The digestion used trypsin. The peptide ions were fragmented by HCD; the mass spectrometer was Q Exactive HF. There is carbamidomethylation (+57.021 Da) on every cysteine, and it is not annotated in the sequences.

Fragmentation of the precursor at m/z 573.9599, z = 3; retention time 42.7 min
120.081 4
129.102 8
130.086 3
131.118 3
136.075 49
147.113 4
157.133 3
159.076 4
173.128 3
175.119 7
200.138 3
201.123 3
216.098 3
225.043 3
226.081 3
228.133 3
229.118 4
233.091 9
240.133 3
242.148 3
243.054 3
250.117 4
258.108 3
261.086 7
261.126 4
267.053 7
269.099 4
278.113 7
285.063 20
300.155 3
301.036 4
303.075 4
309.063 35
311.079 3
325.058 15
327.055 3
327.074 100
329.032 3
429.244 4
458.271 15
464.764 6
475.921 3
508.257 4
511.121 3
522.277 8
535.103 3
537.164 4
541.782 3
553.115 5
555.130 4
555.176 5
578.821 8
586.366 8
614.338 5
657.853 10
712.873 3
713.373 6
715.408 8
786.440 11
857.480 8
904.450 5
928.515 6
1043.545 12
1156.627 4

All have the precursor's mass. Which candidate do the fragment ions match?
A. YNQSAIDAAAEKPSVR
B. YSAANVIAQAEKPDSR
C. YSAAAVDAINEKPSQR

Option A. Totals of matched b and y ions: 16 for A, 1 for B and 1 for C.

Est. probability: 0.99
Matched peaks: 175.119 [y1 +R] | 458.271 [y4 +PSV] | 586.366 [y5 +K] | 715.408 [y6 +E] | 786.440 [y7 +A] | 857.480 [y8 +A] | 429.244 [y8²⁺] | 928.515 [y9 +A] | 464.764 [y9²⁺] | 1043.545 [y10 +D] | 522.277 [y10²⁺] | 1156.627 [y11 +I] | 578.821 [y11²⁺] | 614.338 [y12²⁺ +A] | 657.853 [y13²⁺ +S] | 278.113 [b2 +YN] | 712.873 [y14-H2O²⁺] | 713.373 [y14-NH3²⁺] | 261.086 [b2-NH3] | 250.117 [a2] | 258.108 [DAA internal] | 300.155 [AID internal] | 136.075 [Imm-Y]